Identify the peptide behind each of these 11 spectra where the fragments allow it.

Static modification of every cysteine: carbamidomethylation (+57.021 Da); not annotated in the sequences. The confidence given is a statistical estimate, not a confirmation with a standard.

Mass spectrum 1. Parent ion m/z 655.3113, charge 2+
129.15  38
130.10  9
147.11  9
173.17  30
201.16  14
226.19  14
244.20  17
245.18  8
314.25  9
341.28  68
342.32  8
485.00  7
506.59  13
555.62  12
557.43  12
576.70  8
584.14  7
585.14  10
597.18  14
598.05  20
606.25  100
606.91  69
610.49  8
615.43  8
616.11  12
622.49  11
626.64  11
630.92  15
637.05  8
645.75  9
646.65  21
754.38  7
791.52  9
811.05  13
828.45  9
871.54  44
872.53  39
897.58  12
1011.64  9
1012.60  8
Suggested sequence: TVNS(+79.97)TRETPPK
How sure: uncertain
Other contenders: TVNSTRET(+79.97)PPK - uncertain; TVNST(+79.97)RETPPK - outside chance
Ion assignments (best match):
y1-H2O 129.15
y1 147.11
a2 173.17
b2 201.16
y2-H2O 226.19
y2 244.20
y3 341.28
b9-H3PO4^2+ 485.00
y9-H3PO4^2+ 506.59
precursor-H3PO4^2+ 606.25
precursor-H2O^2+ 646.65
y7 828.45
b8-H3PO4 871.54
y8-H3PO4 897.58
y9-H3PO4 1011.64

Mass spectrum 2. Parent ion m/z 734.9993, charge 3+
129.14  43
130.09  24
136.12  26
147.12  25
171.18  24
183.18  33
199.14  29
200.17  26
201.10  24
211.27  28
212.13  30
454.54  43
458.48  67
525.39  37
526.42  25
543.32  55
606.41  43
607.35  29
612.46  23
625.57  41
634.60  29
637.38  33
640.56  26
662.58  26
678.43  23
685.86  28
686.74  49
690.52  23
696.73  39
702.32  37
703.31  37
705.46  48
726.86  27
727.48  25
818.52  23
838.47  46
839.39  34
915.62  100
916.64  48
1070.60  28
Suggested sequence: not identified

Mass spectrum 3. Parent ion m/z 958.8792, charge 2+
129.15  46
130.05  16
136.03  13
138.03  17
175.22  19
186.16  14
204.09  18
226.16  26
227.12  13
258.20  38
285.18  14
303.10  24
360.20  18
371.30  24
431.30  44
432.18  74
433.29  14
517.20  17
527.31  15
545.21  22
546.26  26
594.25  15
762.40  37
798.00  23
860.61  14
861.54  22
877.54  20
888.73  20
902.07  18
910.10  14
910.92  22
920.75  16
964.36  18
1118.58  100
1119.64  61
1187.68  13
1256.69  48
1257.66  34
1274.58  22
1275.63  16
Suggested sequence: SSQELSS(+79.97)PGSDSEDAGGAR
How sure: probable
Other contenders: nothing close
Modifications: phosphorylation on S7 | Chemical formula: C70H114N23O38P | Calculated mass: 1915.7433 Da | Matched intensity: 58%
Ion assignments:
y1 or b2 175.22
b3-H2O or y3-H2O 285.18
b3 or y3 303.10
y4 360.20
y5 431.30
b4 432.18
b4 13C 433.29
a5 517.20
b5-H2O 527.31
b5 545.21
y6 546.26
y13-H3PO4^2+ 594.25
y8 762.40
y9 877.54
precursor-H3PO4^2+ 910.10
y10 964.36
y12 1118.58
y12 13C 1119.64
y13-H3PO4 1187.68
y14-H3PO4 1274.58
y14-H3PO4 13C 1275.63

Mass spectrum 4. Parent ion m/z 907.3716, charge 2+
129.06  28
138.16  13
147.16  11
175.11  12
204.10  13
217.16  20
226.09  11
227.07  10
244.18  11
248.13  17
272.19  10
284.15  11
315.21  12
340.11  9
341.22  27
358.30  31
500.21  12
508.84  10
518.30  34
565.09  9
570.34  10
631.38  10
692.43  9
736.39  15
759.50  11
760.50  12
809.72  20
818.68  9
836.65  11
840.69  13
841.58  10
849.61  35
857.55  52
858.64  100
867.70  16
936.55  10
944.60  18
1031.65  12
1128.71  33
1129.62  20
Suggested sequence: SETS(+79.97)SNPSSPEICPNK
How sure: outside chance
Other contenders: SETSS(+79.97)NPSSPEICPNK - outside chance; SET(+79.97)SSNPSSPEICPNK - outside chance
Ion assignments (best match):
y1 147.16
b2 217.16
y2-NH3 244.18
y3-NH3 341.22
y3 358.30
y4 518.30
y10^2+ 565.09
y5 631.38
y6 760.50
y7 857.55
precursor-H3PO4^2+ 858.64
y8 944.60
y9 1031.65
y10 1128.71
y10 13C 1129.62

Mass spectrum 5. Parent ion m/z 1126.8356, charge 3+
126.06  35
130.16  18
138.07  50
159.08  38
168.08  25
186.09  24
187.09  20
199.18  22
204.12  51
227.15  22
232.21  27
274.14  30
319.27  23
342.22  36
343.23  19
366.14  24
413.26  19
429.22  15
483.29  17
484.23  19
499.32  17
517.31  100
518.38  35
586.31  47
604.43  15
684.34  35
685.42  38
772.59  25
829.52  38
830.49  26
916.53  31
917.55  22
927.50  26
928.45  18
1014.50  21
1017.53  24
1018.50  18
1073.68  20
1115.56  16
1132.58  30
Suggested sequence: LLDVSSSQQDLSSWSSADELDTSGSVS(+79.97)PTSGR
How sure: secure
Other contenders: nothing close
Modifications: phosphorylation on S27 | Chemical formula: C135H217N38O61P | Calculated mass: 3377.4784 Da | Matched intensity: 63%
Ion assignments:
imm W 159.08
a2 199.18
b2 227.15
y2 232.21
y3 319.27
b3 342.22
y5-H2O 499.32
y5 517.31
y5 13C 518.38
y6-H3PO4 586.31
y6 684.34
y7-H3PO4 685.42
y8-H3PO4 772.59
y9-H3PO4 829.52
y10-H3PO4 916.53
y10-H3PO4 13C 917.55
y9 927.50
y9 13C 928.45
y10 1014.50
y11-H3PO4 1017.53
b10 1073.68
y11 1115.56
b21^2+ or y12-H3PO4 1132.58

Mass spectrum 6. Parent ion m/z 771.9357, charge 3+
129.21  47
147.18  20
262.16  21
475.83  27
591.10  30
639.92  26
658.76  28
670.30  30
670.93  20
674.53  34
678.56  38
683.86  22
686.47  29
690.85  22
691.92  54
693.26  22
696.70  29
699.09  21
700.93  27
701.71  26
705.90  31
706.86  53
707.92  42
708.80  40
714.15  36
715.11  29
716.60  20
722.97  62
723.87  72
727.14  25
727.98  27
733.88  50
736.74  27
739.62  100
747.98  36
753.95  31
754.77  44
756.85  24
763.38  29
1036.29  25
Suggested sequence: no confident match

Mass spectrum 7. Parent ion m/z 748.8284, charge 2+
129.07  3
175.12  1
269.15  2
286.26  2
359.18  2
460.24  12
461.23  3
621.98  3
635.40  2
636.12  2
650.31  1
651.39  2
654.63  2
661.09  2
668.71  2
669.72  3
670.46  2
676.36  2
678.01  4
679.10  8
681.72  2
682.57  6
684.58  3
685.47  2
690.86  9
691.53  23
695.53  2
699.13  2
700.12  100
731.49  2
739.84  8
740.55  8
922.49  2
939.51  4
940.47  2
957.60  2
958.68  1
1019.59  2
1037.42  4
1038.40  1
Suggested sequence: ERPS(+79.97)SREDTPSR
How sure: uncertain
Other contenders: ERPSS(+79.97)REDTPSR - uncertain
Ion assignments (best match):
y1 175.12
y3 359.18
y4 460.24
y4 13C 461.23
y11^2+ 684.58
precursor-H3PO4^2+ 700.12
precursor-H2O^2+ 739.84
b8-H3PO4 939.51
b8-H3PO4 13C 940.47
b8 1037.42
b8 13C 1038.40

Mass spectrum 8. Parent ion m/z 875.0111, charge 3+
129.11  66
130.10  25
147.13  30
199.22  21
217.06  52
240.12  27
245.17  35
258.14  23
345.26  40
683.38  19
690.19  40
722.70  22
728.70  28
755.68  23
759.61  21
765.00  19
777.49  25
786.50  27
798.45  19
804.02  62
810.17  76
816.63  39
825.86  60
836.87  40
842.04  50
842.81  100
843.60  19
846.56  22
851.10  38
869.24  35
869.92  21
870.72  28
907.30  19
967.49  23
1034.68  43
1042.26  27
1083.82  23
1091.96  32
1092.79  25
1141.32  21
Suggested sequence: no reliable match

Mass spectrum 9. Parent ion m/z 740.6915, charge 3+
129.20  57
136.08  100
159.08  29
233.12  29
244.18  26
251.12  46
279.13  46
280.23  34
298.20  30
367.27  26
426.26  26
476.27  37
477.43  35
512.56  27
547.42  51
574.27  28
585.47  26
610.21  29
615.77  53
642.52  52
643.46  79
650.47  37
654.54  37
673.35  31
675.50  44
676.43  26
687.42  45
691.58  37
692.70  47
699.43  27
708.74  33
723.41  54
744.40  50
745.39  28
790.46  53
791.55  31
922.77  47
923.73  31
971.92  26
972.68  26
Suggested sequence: YDPSLKPLS(+79.97)VSYDQATSLR
How sure: outside chance
Other contenders: YDPSLKPLSVS(+79.97)YDQATSLR - outside chance; YDPS(+79.97)LKPLSVSYDQATSLR - outside chance
Ion assignments (best match):
imm Y 136.08
a2 251.12
b2 279.13
y4 476.27
y5 547.42
b11-H3PO4^2+ 585.47
y16^3+ or y17-H3PO4^3+ 615.77
y6 675.50
y7 790.46
y7 13C 791.55
y17^2+ 971.92

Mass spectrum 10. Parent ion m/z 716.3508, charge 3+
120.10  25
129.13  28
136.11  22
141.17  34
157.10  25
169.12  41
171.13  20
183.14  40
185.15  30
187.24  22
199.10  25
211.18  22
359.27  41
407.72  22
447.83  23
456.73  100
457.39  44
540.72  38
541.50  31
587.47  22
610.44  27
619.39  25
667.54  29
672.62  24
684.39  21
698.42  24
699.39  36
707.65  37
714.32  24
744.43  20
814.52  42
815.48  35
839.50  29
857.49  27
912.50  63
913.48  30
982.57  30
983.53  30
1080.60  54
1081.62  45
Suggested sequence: no peptide assigned

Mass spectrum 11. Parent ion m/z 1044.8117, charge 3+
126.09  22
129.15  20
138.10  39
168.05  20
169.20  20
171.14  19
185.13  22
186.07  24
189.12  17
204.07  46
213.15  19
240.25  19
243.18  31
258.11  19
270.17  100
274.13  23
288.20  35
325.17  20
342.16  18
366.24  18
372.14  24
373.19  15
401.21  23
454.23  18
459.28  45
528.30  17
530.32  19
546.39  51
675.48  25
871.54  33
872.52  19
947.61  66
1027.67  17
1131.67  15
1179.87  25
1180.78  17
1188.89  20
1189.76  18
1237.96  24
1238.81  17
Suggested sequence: STVLEEPVQEDATQETHISS(+79.97)PVESPSQK
How sure: favoured
Other contenders: STVLEEPVQEDATQETHIS(+79.97)SPVESPSQK - outside chance
Ion assignments (best match):
y1-H2O 129.15
y2^2+ 138.10
b2-H2O 171.14
b2 189.12
y2-NH3 258.11
b3-H2O 270.17
b3 288.20
b4 401.21
y4 459.28
y5-H2O 528.30
b5 530.32
y5 546.39
y6 675.48
y8 871.54
y8 13C 872.52
y10-H3PO4 1027.67
b20^2+ 1131.67
y22-H3PO4^2+ or y21^2+ 1188.89
y22^2+ 1237.96

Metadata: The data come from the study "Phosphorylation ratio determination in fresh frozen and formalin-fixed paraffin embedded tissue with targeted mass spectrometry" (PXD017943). Sample source (organism): Homo sapiens. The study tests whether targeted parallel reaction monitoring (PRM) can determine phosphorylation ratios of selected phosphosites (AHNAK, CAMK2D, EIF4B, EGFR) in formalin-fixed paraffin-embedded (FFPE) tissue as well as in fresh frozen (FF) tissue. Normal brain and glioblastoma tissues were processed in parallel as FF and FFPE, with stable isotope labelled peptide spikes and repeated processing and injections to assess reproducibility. Mass spectrometer used: Orbitrap Fusion Lumos. Fragments were measured at unit resolution, so match them within 0.5 m/z.